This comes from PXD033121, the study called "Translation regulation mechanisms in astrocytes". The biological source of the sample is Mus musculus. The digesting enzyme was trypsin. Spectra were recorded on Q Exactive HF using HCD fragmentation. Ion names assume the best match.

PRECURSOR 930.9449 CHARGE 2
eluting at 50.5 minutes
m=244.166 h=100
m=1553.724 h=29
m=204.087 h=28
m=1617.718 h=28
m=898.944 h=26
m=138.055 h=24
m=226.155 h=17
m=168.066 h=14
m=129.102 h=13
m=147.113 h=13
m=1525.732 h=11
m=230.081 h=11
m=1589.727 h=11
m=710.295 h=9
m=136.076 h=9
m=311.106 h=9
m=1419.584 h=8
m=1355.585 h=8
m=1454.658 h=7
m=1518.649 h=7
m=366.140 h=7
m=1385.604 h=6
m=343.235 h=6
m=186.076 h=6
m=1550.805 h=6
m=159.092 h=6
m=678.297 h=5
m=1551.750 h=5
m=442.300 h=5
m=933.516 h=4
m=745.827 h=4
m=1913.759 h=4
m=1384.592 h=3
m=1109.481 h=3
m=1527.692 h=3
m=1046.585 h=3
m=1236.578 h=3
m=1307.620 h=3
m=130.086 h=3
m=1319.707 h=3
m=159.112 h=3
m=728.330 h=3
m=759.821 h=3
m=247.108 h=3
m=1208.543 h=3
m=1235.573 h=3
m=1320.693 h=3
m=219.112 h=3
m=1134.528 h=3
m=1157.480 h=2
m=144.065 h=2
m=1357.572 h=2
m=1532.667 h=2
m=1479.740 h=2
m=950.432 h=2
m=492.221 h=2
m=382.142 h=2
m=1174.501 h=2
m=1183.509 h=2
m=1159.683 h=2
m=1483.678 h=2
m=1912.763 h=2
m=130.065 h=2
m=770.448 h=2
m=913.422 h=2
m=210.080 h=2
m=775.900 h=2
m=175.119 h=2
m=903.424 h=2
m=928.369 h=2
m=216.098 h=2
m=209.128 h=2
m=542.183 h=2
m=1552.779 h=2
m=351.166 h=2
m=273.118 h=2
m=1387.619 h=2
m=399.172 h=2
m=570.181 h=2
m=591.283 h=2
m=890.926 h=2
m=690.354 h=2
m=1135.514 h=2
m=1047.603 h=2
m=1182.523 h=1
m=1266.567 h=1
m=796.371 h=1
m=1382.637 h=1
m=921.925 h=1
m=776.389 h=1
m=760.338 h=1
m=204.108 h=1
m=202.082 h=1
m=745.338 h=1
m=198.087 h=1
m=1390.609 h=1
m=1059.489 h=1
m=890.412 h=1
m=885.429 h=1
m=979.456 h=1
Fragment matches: 147.113: y1+, 244.166: y2+, 343.235: y3+, 442.300: y4+, 770.448: y7+, 933.516: y8+, 1046.585: y9+, 1159.683: y10+, 1319.707: y11+, 1479.740: y12+, 775.900: y13++, 311.106: b2+, 382.142: b3+, 928.369: b7+, 1419.584: b11+, 710.295: b11++, 1518.649: b12+, 759.821: b12++, 1617.718: b13+, 129.102: y1-H2O+, 130.086: y1-NH3+, 226.155: y2-H2O+, 247.108: b2-CH4SO+, 1355.585: b11-CH4SO+, 1454.658: b12-CH4SO+, 1553.724: b13-CH4SO+, 1589.727: a13+, 898.944: p-CH4SO++, 921.925: p-H2O++, 492.221: internal YRGD, 136.076: immonium Y
Peptide: YM[Oxidation]AC[Carbamidomethyl]C[Carbamidomethyl]LLYRGDVVPK
Confidence in the match: very strong
PTMs: oxidation on M2, carbamidomethylation on C4 and carbamidomethylation on C5
Elemental formula: C81H129N21O23S3
Mass error: +1.1 ppm
Matched intensity: 58%
Backbone bonds with an ion: 11 of 14
Measured neutral mass: 1859.875 Da